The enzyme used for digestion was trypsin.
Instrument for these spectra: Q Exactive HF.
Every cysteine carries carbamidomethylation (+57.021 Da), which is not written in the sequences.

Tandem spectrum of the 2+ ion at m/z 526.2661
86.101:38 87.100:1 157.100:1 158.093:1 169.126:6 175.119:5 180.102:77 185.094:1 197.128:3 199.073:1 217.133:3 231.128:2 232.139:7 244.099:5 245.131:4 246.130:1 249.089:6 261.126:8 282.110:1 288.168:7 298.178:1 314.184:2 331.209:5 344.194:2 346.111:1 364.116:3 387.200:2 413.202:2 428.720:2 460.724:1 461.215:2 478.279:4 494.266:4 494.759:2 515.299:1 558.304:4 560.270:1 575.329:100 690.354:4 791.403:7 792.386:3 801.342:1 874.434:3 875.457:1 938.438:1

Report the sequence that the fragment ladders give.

The precursor's neutral mass is 1050.518 Da, given m/z 526.2661 and charge 2+.

The y-ion series, read from the C-terminus, with a start of 19.018 (water plus a proton):
y1 175.119: +156.101 = R
y2 232.139: +57.020 = G
y3 331.209: +99.070 = V
y4 478.279: +147.070 = F
y5 575.329: +97.050 = P
y6 690.354: +115.025 = D
y7 791.403: +101.049 = T
y8 938.438: +147.035 = M(+15.99)
Last y -> MH+ (whole peptide): 113.09 = L/I

Peptide match IM[Oxidation]TDPFVGR; calc. mass 1050.517 Da. Caveat: nothing in these steps tells L from I.

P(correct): 0.99
Assignments:
175.119  y1
232.139  y2
331.209  y3
478.279  y4
575.329  y5
288.168  y5++
690.354  y6
791.403  y7
938.438  y8
261.126  b2
158.093  y1-NH3
314.184  y3-NH3
231.128  y4-NH3++
558.304  y5-NH3
387.200  y7-H2O++
874.434  y8-CH4SO
461.215  y8-NH3++
197.128  b2-CH4SO
413.202  b4-CH4SO
494.266  parent-CH4SO++
249.089  int. M[Oxidation]T
344.194  int. PFV
364.116  int. M[Oxidation]TD